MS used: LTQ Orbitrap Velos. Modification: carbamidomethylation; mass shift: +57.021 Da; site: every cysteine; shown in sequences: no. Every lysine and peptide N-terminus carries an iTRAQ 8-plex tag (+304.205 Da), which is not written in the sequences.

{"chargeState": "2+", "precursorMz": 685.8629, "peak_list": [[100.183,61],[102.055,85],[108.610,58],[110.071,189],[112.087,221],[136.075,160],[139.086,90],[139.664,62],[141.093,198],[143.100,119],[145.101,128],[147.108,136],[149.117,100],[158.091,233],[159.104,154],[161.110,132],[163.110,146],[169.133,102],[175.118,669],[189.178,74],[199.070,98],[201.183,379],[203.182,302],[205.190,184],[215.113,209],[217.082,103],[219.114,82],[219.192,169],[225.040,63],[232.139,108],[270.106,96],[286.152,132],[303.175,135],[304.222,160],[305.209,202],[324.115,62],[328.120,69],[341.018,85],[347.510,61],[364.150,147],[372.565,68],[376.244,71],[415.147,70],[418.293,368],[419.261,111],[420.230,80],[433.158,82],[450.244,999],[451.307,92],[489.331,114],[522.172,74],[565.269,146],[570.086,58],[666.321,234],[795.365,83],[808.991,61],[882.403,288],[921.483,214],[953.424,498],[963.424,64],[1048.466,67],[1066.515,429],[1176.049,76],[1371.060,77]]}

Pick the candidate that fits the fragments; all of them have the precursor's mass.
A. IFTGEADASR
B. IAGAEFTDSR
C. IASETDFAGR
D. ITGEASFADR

Answer: C, IASETDFAGR.

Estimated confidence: high
Peak annotations: 450.244 y4 | 175.118 y1 | 953.424 y9 | 418.293 b1 | 882.403 y8 | 666.321 y6 | 158.091 y1-NH3 | 112.087 immonium R-NH3 | 921.483 b6 | 215.113 y2-NH3 | 305.209 whole tag | 364.150 int(TDF) | 565.269 y5 | 303.175 y3 | 286.152 y3-NH3 | 489.331 b2 | 232.139 y2 | 217.082 int(SE) | 199.070 int(SE-H2O) | 102.055 immonium E | 795.365 y7 | 219.114 int(FA) | 433.158 int(SETD)